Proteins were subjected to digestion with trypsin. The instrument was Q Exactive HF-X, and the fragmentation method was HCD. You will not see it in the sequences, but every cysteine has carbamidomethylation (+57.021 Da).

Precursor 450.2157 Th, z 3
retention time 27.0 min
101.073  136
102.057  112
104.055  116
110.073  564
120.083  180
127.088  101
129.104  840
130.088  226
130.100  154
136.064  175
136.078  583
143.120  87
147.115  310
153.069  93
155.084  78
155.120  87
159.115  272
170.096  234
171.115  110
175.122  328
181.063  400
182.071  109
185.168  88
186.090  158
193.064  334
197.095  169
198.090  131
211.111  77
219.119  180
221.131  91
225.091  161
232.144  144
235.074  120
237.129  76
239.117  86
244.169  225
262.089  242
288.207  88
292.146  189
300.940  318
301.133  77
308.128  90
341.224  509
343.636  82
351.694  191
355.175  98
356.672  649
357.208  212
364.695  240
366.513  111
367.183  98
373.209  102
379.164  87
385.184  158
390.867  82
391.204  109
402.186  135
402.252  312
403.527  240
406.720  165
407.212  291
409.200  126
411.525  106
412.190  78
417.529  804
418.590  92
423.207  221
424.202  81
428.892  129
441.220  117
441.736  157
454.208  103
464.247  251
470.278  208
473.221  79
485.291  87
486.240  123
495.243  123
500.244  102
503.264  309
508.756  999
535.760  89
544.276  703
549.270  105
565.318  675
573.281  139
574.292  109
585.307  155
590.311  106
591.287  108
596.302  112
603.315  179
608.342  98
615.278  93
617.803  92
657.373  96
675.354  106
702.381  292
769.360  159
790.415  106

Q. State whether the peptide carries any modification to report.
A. Yes, record oxidation on M2.

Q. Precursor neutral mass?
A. 1347.625 Da, calculated as (m/z − 1.00728) × 3.

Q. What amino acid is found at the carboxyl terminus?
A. It is arginine (R).

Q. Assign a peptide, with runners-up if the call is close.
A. NM[+15.9949]AGEQHYNLR (0.99)

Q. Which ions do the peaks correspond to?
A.
* 101.073 = imm(Q)
* 102.057 = imm(E)
* 104.055 = imm(M)
* 110.073 = imm(H)
* 136.078 = imm(Y)
* 175.122 = y1
* 198.090 = b2-CH4SO
* 262.089 = b2
* 288.207 = y2
* 351.694 = y5++
* 391.204 = internal YNL
* 402.252 = y3
* 407.212 = y6-NH3++
* 500.244 = y8-NH3++
* 508.756 = y8++
* 535.760 = y9-NH3++
* 544.276 = y9++
* 565.318 = y4
* 702.381 = y5

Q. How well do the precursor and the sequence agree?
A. m/z (calc) = 450.2069; error = +19.5 ppm.

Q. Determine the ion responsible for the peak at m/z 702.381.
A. Peak m/z 702.381 -> y5: the last 5 residues (HYNLR), charge 1+.

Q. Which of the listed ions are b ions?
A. b2.

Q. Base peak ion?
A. For m/z 508.756, the assignment is y8++: the last 8 residues (GEQHYNLR), charge 2+.